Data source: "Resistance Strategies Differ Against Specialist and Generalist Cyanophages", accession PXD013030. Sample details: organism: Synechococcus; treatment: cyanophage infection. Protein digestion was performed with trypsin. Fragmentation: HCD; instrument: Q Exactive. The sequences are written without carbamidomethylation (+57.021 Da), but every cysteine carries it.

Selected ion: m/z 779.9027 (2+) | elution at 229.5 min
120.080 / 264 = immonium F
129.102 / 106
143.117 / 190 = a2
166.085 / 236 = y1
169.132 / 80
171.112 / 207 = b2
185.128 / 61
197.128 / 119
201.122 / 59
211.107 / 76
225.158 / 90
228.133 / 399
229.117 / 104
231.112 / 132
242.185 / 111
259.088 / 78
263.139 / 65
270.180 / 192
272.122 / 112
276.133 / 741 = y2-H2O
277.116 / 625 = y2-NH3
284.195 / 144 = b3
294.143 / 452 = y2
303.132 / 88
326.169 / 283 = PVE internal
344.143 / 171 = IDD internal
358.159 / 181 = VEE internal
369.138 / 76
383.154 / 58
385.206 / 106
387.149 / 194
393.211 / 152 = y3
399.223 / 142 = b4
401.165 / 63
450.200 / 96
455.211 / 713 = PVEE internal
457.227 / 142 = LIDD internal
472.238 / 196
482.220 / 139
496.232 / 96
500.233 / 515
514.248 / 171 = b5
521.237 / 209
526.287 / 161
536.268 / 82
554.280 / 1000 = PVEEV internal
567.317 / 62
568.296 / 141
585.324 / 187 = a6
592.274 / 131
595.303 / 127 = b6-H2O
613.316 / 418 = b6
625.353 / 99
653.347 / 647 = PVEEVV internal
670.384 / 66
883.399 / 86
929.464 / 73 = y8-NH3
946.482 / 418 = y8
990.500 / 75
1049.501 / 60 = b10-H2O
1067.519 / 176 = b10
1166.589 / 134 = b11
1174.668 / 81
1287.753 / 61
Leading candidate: GLIDDVPVEEVVQF
Probability: 0.99
Lower-ranked matches: -
Modifications: none
Specificity: one end was not made by the enzyme